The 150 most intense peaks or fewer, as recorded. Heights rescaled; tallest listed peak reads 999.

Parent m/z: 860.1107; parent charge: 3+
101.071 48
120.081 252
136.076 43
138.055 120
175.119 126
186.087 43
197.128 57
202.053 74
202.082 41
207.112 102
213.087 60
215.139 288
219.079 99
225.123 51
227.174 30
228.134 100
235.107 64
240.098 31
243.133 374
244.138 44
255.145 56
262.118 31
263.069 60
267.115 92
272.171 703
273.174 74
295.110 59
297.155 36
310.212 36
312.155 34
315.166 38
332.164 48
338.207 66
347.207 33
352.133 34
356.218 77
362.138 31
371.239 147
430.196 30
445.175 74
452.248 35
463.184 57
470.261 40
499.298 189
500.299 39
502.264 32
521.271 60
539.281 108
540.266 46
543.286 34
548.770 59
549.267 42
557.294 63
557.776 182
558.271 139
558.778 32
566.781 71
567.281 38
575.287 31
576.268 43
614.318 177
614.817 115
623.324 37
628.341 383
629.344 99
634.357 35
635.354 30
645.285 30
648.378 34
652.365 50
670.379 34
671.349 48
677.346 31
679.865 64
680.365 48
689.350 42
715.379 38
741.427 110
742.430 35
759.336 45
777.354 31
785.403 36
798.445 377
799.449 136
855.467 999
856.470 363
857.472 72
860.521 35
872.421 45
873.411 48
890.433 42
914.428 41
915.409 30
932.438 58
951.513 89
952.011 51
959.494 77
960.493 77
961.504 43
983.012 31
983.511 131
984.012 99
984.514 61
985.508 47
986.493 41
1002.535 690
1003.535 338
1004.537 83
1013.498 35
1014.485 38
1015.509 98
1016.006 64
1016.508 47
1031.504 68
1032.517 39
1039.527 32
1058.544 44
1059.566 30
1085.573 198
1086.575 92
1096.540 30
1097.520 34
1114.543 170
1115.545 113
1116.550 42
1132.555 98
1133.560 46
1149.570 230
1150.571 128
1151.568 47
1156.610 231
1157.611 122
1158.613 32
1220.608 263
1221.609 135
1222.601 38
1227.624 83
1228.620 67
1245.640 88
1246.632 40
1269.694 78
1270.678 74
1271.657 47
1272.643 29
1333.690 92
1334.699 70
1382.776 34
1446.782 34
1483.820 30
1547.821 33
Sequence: ELINSIDM(ox)VTLLAM(ox)FGGIEQVPR
Confidence: 0.99
Elemental formula: C113H188N28O36S2; Monoisotopic mass: 2577.3182 Da; Intensity explained: 74%; Backbone bonds with an ion: 21 of 22; Observed mass: 2577.310 Da
What each peak is: 175.119 = y(1), 272.171 = y(2), 371.239 = y(3), 499.298 = y(4), 628.341 = y(5), 741.427 = y(6), 798.445 = y(7), 855.467 = y(8), 1002.535 = y(9), 1149.570 = y(10), 575.287 = y(10)²⁺, 1220.608 = y(11), 1333.690 = y(12), 1446.782 = y(13), 1547.821 = y(14), 243.133 = b(2), 356.218 = b(3), 470.261 = b(4), 557.294 = b(5), 670.379 = b(6), 785.403 = b(7), 932.438 = b(8), 1031.504 = b(9), 1132.555 = b(10), 1245.640 = b(11), 255.145 = y(2)-NH3, 1085.573 = y(10)-CH4SO, 543.286 = y(10)-CH4SO²⁺, 566.781 = y(10)-NH3²⁺, 1156.610 = y(11)-CH4SO, 1269.694 = y(12)-CH4SO, 1382.776 = y(13)-CH4SO, 715.379 = y(13)-NH3²⁺, 1483.820 = y(14)-CH4SO, 225.123 = b(2)-H2O, 338.207 = b(3)-H2O, 452.248 = b(4)-H2O, 539.281 = b(5)-H2O, 540.266 = b(5)-NH3, 652.365 = b(6)-H2O, 914.428 = b(8)-H2O, 915.409 = b(8)-NH3, 1013.498 = b(9)-H2O, 1014.485 = b(9)-NH3, 1114.543 = b(10)-H2O, 1227.624 = b(11)-H2O, 215.139 = a(2), 197.128 = int VP, 202.082 = int NS, 219.079 = int AM(ox), 227.174 = int LI, 228.134 = int IN, 262.118 = int FGG, 263.069 = int DM(ox), 267.115 = int M(ox)F-CO, 295.110 = int M(ox)F, 297.155 = int INS-H2O, 315.166 = int INS, 332.164 = int LAM(ox), 352.133 = int M(ox)FG, 362.138 = int DM(ox)V, 430.196 = int NSID, 463.184 = int SIDM(ox), 101.071 = imm Q, 120.081 = imm F, 244.138 = b(2) M+1, 273.174 = y(2) M+1, 500.299 = y(4) M+1, 567.281 = y(10)-NH3²⁺ M+1, 629.344 = y(5) M+1, 742.430 = y(6) M+1, 799.449 = y(7) M+1, 856.470 = y(8) M+1, 857.472 = y(8) M+2, 1003.535 = y(9) M+1, 1004.537 = y(9) M+2, 1086.575 = y(10)-CH4SO M+1, 1115.545 = b(10)-H2O M+1, 1116.550 = b(10)-H2O M+2, 1133.560 = b(10) M+1, 1150.571 = y(10) M+1, 1151.568 = y(10) M+2, 1157.611 = y(11)-CH4SO M+1, 1158.613 = y(11)-CH4SO M+2, 1221.609 = y(11) M+1, 1228.620 = b(11)-H2O M+1, 1334.699 = y(12) M+1

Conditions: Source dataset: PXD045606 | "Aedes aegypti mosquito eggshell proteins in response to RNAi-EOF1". Derived from Aedes aegypti aegypti. Conditions of this sample: material: eggshell from mature ovarian follicles; extract: 6 M guanidine hydrochloride extraction, gel band; time: 4 days after blood meal. Peptides were produced with trypsin as the protease. Data acquired on Q Exactive Plus.